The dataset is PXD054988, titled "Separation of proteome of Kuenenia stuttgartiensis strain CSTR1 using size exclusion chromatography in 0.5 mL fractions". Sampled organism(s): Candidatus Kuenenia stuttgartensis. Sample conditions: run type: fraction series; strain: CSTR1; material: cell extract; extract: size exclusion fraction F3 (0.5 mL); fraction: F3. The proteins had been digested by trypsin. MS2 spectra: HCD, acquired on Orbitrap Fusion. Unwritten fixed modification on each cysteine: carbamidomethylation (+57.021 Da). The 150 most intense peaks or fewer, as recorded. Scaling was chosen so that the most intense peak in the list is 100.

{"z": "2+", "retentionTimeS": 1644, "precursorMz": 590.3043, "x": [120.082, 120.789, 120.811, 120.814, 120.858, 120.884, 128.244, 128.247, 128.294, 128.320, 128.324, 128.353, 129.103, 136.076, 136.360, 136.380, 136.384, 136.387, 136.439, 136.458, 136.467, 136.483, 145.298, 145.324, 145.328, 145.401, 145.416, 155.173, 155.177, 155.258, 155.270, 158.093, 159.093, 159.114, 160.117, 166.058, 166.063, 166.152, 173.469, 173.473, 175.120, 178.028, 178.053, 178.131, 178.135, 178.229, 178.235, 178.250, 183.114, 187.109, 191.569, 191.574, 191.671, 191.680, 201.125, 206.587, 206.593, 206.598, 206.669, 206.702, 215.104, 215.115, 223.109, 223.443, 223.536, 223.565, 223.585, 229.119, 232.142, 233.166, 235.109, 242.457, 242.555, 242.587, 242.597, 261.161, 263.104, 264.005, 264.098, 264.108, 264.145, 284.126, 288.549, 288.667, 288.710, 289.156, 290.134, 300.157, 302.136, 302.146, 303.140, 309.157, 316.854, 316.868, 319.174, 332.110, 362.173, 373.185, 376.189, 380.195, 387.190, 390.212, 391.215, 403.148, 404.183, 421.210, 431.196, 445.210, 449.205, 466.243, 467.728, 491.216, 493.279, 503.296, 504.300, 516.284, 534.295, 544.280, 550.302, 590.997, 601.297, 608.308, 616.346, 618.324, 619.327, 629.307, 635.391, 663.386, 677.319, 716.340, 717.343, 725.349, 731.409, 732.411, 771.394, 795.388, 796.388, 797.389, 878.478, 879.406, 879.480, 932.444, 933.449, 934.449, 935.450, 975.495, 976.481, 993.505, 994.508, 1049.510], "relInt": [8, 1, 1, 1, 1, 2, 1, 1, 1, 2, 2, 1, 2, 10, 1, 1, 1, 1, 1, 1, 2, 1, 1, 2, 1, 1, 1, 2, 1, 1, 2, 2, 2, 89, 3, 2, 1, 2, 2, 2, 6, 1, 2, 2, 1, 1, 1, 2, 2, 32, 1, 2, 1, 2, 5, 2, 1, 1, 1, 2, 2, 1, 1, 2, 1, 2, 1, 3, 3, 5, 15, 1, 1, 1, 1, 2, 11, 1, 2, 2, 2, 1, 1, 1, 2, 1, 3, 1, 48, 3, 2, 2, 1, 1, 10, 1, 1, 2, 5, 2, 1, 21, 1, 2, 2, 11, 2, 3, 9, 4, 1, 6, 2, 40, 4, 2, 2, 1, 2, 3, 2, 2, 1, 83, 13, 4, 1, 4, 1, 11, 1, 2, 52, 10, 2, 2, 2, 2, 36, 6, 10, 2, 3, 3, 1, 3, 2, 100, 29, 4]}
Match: SVDFIDIASGR
Estimated probability: 99%
Alternative assignments: nothing close
PTMs: none; Chemical formula: C51H82N14O18; Monoisotopic mass: 1178.5932 Da; Cleavages seen: 9 of 10; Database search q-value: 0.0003; Observed mass: 1178.594 Da; Order not shown by the fragments: S1-V2
Interpreted peaks:
175.120 → y1
232.142 → y2
319.174 → y3
390.212 → y4
503.296 → y5
618.324 → y6
731.409 → y7
878.478 → y8
993.505 → y9
187.109 → b2
302.136 → b3
449.205 → b4
677.319 → b6
158.093 → y1-NH3
215.115 → y2-NH3
302.146 → y3-NH3
373.185 → y4-NH3
601.297 → y6-NH3
975.495 → y9-H2O
976.481 → y9-NH3
284.126 → b3-H2O
431.196 → b4-H2O
544.280 → b5-H2O
159.114 → a2
421.210 → a4
215.104 → int(VD)
233.166 → int(FI-CO)
235.109 → int(DF-CO)
261.161 → int(FI)
263.104 → int(DF)
300.157 → int(DIA)
362.173 → int(VDF)
376.189 → int(DFI)
387.190 → int(DIAS)
491.216 → int(DFID)
120.082 → imm F
160.117 → a2 isotope
264.108 → int(DF) isotope
303.140 → b3 isotope
391.215 → y4 isotope
504.300 → y5 isotope
619.327 → y6 isotope
732.411 → y7 isotope
879.480 → y8 isotope
994.508 → y9 isotope
Apparently also in the isolation window: EVPPNALGLYSYYQR/3 at m/z 590.63, with b2 229.119, y3 466.243, b6 608.308, y4 629.307, y5 716.340, y6 879.406, y8 1049.510